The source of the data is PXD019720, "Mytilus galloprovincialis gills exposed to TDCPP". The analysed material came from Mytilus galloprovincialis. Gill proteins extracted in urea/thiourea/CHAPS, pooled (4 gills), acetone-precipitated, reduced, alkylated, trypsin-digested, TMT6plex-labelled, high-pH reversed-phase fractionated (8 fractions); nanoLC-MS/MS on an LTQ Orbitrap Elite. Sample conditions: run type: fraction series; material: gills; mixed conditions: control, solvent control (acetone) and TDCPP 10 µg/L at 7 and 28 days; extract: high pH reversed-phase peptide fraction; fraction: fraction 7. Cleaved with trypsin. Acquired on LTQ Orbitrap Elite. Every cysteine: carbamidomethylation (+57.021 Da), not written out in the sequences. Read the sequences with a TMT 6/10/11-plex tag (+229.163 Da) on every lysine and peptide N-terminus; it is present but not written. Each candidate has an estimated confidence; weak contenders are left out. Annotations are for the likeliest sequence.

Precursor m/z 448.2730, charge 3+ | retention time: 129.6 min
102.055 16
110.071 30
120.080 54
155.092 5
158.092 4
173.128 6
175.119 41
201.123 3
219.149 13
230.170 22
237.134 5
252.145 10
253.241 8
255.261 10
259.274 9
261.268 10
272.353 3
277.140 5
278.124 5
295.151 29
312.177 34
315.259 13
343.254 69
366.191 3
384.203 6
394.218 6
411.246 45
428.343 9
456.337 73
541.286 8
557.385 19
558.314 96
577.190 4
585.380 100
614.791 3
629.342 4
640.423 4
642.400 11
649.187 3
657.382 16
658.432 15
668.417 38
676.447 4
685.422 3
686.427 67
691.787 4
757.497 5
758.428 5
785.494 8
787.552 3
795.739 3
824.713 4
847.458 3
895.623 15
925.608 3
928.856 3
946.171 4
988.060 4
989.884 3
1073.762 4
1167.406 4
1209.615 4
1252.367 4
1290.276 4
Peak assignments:
175.119: y1 +R
312.177: y2 +H
411.246: y3 +V
558.314: y4 +F
657.382: y5 +V
758.428: y6 +T
343.254: b1 +L
456.337: b2 +L
585.380: b3 +E
686.427: b4 +T
785.494: b5 +V
158.092: y1-NH3
295.151: y2-NH3
394.218: y3-NH3
541.286: y4-NH3
668.417: b4-H2O
315.259: a1
428.343: a2
557.385: a3
658.432: a4
757.497: a5
173.128: TV-CO internal
201.123: TV internal
237.134: VH internal
384.203: FVH internal
102.055: imm E
110.071: imm H
120.080: imm F
230.170: whole tag
Sequences that fit: {"LLETVFVHR": "99%"}
Modified residues: only the fixed ones
Share of listed intensity explained: 82%
Cleavages seen: 8 of 8
Protein: very-long-chain enoyl-CoA reductase (MGAL_10B072450, A0A8B6GZ97)
Taxon: Mytilus galloprovincialis
Precursor neutral mass: 1341.797 Da
Order not fixed by the main ion series: none